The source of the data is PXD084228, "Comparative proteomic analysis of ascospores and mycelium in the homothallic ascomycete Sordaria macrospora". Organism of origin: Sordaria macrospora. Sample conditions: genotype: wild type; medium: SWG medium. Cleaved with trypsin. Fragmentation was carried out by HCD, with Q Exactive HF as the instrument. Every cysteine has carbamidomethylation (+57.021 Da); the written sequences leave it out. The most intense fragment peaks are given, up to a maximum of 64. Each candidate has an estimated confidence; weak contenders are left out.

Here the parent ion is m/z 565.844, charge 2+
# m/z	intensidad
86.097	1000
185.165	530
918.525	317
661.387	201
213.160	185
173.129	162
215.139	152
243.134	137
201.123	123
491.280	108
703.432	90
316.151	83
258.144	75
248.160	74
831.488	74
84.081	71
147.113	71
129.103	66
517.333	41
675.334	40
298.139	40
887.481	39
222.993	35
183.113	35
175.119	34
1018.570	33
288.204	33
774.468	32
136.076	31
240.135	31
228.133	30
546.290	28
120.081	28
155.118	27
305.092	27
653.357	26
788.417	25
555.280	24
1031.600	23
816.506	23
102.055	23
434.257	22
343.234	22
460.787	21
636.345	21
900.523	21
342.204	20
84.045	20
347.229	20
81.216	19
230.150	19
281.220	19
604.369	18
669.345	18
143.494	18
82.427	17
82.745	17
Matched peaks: imm(K-NH3) at 84.081, imm(L/I) at 86.097, y1-H2O at 129.103, y1 at 147.113, a2 at 185.165, b2 at 213.160, internal GLG at 228.133, y2-H2O at 230.150, internal LSG-H2O at 240.135, y2 at 248.160, internal LSG at 258.144, y3 at 347.229, y4 at 434.257, y5 at 491.280, y6 at 604.369, y7 at 661.387, y8 at 774.468, y9 at 831.488, y10-H2O at 900.523, y10 at 918.525, y11 at 1031.600
Proposed sequence: VLSGLGLGSVTK
Confidence: almost certain
Modifications: none
Elemental formula: C50H91N13O16
Cleavages seen: 11 of 11
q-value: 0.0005
Source protein: DUF6987 domain-containing protein (SMACR_01815, A0A8S9A5T4)
Location: 944-955
Protein's organism: Sordaria macrospora
Observed mass: 1129.673 Da
Order not fixed by the main ion series: none
Likely co-fragmented peptide: LSDLSVGTVIK, 2+, precursor 566.34. Ions: b2 at 201.123, b3 at 316.151, y5 at 517.333, y7 at 703.432, y10 at 1018.570